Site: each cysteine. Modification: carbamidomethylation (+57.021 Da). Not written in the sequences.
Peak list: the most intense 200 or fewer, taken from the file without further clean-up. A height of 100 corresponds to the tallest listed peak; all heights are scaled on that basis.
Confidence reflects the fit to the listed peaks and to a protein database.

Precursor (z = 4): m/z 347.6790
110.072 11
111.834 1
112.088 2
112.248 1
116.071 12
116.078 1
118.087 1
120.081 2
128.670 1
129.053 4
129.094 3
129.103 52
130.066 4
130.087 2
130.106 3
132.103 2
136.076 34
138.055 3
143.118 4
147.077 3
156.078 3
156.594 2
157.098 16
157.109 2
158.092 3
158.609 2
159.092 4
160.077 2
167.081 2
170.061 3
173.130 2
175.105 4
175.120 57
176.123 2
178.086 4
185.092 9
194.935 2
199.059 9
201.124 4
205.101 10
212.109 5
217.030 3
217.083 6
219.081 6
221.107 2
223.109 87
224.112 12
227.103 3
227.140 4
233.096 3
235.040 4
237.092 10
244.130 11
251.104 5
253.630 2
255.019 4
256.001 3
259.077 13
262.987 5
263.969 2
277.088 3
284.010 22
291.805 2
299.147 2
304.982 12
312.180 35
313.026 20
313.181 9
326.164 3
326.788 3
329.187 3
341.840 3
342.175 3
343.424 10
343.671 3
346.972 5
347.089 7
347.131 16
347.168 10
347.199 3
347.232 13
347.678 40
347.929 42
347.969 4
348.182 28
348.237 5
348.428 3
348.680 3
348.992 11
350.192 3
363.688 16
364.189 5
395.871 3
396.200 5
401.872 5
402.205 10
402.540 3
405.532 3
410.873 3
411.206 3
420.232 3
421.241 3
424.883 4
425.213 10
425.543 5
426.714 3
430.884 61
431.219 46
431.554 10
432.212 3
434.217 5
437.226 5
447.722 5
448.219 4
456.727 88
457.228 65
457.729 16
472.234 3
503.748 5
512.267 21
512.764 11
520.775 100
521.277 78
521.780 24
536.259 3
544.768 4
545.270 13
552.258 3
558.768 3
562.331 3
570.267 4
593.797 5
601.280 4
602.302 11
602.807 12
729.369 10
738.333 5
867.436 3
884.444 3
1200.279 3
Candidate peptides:
  PSYKWREEHR (99%)
Mods: none; Monoisotopic mass: 1386.6793 Da; Cleavages seen: 8 of 9; Precursor neutral mass: 1386.687 Da; Order not fixed by the main ion series: none
Interpreted peaks: 520.775 (y7++) | 456.727 (y6++) | 223.109 (int. SY-CO) | 521.277 (y7++ M+1) | 457.228 (y6++ M+1) | 430.884 (y9+++) | 175.120 (y1+) | 431.219 (y9+++ M+1) | 347.929 (precursor++++ M+1) | 347.678 (precursor++++) | 312.180 (y2+) | 136.076 (immonium Y) | 348.182 (precursor++++ M+2) | 521.780 (y7++ M+2) | 512.267 (y7-NH3++) | 363.688 (y5++) | 157.098 (a2+) | 457.729 (y6++ M+2) | 602.807 (y8++ M+1) | 224.112 (int. SY-CO M+1) | 602.302 (y8++) | 512.764 (y7-NH3++ M+1) | 110.072 (immonium H) | 431.554 (y9+++ M+2) | 343.424 (precursor-NH3++++) | 313.181 (y2+ M+1) | 185.092 (b2+) | 212.109 (y3-H2O++) | 593.797 (y8-NH3++) | 401.872 (y8+++) | 364.189 (y5++ M+1) | 251.104 (int. SY) | 447.722 (y6-H2O++) | 570.267 (y4+) | 601.280 (int. WREE) | 159.092 (immonium W) | 472.234 (int. WRE) | 552.258 (y4-H2O+) | 158.092 (y1-NH3+) | 167.081 (b2-H2O+) | 112.088 (immonium R-NH3) | 157.109 (y1-H2O+) | 156.594 (y2++) | 176.123 (y1+ M+1)

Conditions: The sample was taken from Homo sapiens. Method used for fragmentation: HCD.